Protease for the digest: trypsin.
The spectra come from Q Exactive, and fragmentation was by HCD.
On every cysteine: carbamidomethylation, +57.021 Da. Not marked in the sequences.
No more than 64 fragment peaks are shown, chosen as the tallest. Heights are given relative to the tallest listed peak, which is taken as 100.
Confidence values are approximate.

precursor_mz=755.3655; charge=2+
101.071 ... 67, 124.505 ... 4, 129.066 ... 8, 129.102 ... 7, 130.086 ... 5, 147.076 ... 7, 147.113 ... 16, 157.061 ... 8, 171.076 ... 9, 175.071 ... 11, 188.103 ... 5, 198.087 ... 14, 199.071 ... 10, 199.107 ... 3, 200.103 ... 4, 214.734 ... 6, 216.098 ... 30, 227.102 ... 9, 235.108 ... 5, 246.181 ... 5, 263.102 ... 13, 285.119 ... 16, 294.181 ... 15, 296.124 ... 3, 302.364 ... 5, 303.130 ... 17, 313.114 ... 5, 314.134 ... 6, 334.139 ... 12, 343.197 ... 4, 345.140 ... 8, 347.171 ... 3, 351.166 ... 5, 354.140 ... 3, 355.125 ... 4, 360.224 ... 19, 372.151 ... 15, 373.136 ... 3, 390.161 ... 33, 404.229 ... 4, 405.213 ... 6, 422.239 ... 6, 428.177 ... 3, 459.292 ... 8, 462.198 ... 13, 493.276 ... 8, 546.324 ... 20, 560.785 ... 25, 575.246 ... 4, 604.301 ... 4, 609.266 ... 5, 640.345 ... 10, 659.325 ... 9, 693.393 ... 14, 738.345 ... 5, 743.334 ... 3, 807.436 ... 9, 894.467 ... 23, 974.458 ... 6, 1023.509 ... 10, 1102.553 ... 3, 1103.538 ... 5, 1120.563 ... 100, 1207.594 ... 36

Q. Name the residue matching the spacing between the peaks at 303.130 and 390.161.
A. Difference 87.031, in line with serine (S) (residue mass 87.032).

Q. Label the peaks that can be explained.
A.
y1 147.11
y2 246.18
y3 360.22
y4 459.29
y5 546.32
y6 693.39
y7 807.44
y8 894.47
y9 1023.51
y10 1120.56
y10^2 560.79
y11 1207.59
y11^2 604.30
b2 175.07
b3 303.13
b4 390.16
y1-18 129.10
y1-17 130.09
y3-17 343.20
y10-18 1102.55
y10-17 1103.54
y12-18^2 659.33
b2-18 157.06
b3-18 285.12
b4-18 372.15
b4-17 373.14
a2 147.08
int(SQ-28) 188.10
int(SQ-18) 198.09
int(PE-28) 199.11
int(SQ) 216.10
int(PE) 227.10
int(FS) 235.11
int(SPE-18) 296.12
int(SPE) 314.13
int(PESN) 428.18
int(PESNF) 575.25
Imm-Q 101.07

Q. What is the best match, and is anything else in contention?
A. SSQSPESNFSVNVK (0.99)

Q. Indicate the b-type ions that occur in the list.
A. b2, b3 and b4.

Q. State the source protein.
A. SPOR domain-containing protein (JBJ86_01950, A0AAN5PH53), residues 34 to 47; it is shared, with other genes numbering 3.

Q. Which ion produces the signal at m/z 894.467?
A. The peak at m/z 894.467 comes from y8, that is, the last 8 residues (SNFSVNVK), charge 1+.